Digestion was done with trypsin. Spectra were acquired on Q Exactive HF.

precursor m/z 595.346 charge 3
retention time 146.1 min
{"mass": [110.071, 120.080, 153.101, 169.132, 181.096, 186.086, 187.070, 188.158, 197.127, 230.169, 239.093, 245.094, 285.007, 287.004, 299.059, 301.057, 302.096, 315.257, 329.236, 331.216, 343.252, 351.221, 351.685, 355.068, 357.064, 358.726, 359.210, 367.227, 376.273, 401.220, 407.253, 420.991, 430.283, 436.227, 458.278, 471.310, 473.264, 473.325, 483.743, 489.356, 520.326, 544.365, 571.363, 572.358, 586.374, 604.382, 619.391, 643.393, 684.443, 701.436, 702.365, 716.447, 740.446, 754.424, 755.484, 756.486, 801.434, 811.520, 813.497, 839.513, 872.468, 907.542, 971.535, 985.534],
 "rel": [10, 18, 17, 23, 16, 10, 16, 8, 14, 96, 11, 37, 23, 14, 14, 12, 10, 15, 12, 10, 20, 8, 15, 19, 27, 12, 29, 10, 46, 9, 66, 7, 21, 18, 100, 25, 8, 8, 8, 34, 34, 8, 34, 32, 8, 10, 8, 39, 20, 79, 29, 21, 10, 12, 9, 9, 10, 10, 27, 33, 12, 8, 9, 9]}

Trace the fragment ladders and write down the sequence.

The neutral mass calculated from the precursor m/z 595.346 and charge 3+ is 1783.016 Da.

From a start of water plus a proton (19.018), the y ions read from the C-terminal end:
y1 376.273: +357.255 = K(+229.16)
y3 520.326: +144.053 = perhaps G + S (order unknown)
y4 619.391: +99.065 = V
y5 716.447: +97.056 = P
y6 813.497: +97.050 = P
Mass difference, last y ion to MH+: 970.53 = residues not identified by this step

Reading from the N-terminal end, the b series starts at a proton (1.007):
b1 359.210: +358.203 = E with the terminal +229.16
b2 458.278: +99.068 = V
b4 702.365: +244.087 = perhaps D + E, or M(+15.99) + P (order unknown)
b5 801.434: +99.069 = V
b6 872.468: +71.034 = A
b7 971.535: +99.067 = V

Sequence with mass gaps: (+229.16)-EV[244.087 Da]VAVPPV[144.053 Da]K(+229.16).

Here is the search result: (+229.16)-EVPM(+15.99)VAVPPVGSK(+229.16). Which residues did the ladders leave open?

PM(+15.99) weighs 244.088, for the gap of 244.087.
GS weighs 144.053, for the gap of 144.053.
Peptide mass: 1783.032 Da (calculated).

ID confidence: 0.99
Ions assigned: cleaved tag 230.169, a1 331.216, y5++ 358.726, b1 359.210, y1 376.273, y6++ 407.253, a2 430.283, b2 458.278, y3 520.326, y4 619.391, b4 702.365, y5 716.447, b5 801.434, y6 813.497, b6 872.468, b7-CH4SO 907.542, b7 971.535